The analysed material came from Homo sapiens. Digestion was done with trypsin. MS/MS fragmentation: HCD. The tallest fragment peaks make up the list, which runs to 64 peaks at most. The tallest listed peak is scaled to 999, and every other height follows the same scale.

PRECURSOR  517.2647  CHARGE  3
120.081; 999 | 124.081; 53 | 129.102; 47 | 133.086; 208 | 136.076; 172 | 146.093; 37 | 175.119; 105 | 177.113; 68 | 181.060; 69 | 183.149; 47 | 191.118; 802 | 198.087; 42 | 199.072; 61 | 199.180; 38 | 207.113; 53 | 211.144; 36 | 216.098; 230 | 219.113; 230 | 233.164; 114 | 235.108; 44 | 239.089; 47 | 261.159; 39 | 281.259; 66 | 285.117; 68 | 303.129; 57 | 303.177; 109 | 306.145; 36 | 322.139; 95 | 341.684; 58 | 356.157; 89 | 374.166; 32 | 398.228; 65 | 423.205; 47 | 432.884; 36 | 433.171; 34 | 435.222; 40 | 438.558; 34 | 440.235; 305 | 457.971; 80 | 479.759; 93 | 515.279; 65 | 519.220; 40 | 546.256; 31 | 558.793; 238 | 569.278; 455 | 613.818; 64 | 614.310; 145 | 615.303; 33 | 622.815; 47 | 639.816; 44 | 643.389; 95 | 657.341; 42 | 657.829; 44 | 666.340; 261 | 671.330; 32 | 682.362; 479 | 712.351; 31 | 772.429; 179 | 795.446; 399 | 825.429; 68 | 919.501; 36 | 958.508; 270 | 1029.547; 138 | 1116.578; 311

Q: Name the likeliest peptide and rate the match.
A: {"AFSQSAYLIEHQR": "high, 99%"}

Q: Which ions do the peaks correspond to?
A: 175.119 [y1]; 303.177 [y2]; 440.235 [y3]; 569.278 [y4]; 682.362 [y5]; 341.684 [y5^2]; 795.446 [y6]; 398.228 [y6^2]; 958.508 [y7]; 479.759 [y7^2]; 1029.547 [y8]; 515.279 [y8^2]; 1116.578 [y9]; 558.793 [y9^2]; 666.340 [y11^2]; 219.113 [b2]; 306.145 [b3]; 613.818 [y10-H2O^2]; 614.310 [y10-NH3^2]; 657.829 [y11-NH3^2]; 615.303 [b11-H2O^2]; 191.118 [a2]; 198.087 [internal-SQ-H2O]; 207.113 [internal-FS-CO]; 216.098 [internal-SQ]; 235.108 [internal-FS]; 285.117 [internal-SQS-H2O]; 303.129 [internal-SQS]; 322.139 [internal-SAY]; 374.166 [internal-SQSA]; 435.222 [internal-SAYL]; 120.081 [Imm-F]; 136.076 [Imm-Y]

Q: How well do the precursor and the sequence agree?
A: The error is +2.4 ppm relative to the theoretical m/z of 517.2634.

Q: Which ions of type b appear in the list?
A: b2 and b3.

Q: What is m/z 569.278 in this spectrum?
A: m/z 569.278 is assigned as y4, that is, the last 4 residues (EHQR), charge 1+.

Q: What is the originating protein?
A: Endothelial zinc finger protein induced by tumor necrosis factor alpha (ZNF71, Q9NQZ8), residues 418 to 430 (other genes whose proteins hold it: 1).